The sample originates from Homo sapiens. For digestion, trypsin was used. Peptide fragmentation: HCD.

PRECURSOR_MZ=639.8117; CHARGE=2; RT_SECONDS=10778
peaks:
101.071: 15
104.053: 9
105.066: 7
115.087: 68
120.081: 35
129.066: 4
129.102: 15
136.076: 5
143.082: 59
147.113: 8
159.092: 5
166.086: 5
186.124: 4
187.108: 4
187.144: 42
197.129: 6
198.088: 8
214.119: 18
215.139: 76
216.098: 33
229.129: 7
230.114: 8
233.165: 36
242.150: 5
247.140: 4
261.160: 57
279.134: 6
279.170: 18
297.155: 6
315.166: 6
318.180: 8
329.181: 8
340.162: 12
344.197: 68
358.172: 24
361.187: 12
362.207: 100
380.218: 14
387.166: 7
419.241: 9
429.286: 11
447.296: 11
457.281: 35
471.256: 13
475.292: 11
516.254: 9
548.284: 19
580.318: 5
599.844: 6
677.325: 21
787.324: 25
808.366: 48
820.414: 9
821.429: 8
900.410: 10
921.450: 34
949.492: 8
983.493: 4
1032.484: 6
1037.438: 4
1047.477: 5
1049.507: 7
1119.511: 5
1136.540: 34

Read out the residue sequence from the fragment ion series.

The precursor at m/z 639.8117, charge 2+, has a neutral mass of 1277.609 Da.

The y ions, taken from the C-terminus, build up from water plus a proton (19.018):
y1 147.113: +128.095 = K
y3 362.207: +215.094 = possibly N + T, or Q + S (order not shown)
y4 548.284: +186.077 = W
y5 677.325: +129.041 = E
y6 808.366: +131.041 = M
y7 921.450: +113.084 = L/I
y8 1049.507: +128.057 = Q
y9 1136.540: +87.033 = S
The whole peptide (MH+) lies 142.08 above the last y ion, matching maybe A + A

With a proton (1.007) as the starting point, the b ladder from the N-terminus reads:
b(n) 143.082: +142.075 = maybe A + A
b(n) 230.114: +87.032 = S
b(n) 358.172: +128.058 = Q
b(n) 471.256: +113.084 = L/I

What the steps support is (142.075 Da)SQLMEW(215.094 Da)K; they leave the rest open. Mass does not tell L from I, so L stands for either.

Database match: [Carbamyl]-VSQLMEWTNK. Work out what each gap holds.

[Carbamyl]-V accounts for the 142.075 gap (calc. 142.074).
TN accounts for the 215.094 gap (calc. 215.091).
Total: 1277.607 Da calculated, 1277.609 Da from the precursor.

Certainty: 99%
Fragment ions: 101.07 immonium Q | 104.05 immonium M | 115.09 a1 | 129.10 y1-H2O | 143.08 b1 | 147.11 y1 | 159.09 immonium W | 198.09 int(SQ-H2O) | 216.10 int(SQ) | 230.11 b2 | 242.15 int(QL) | 329.18 int(SQL) | 340.16 b3-H2O | 344.20 y3-H2O | 358.17 b3 | 362.21 y3 | 471.26 b4 | 516.25 y8-H2O++ | 548.28 y4 | 677.33 y5 | 808.37 y6 | 921.45 y7 | 1032.48 y8-NH3 | 1049.51 y8 | 1119.51 y9-NH3 | 1136.54 y9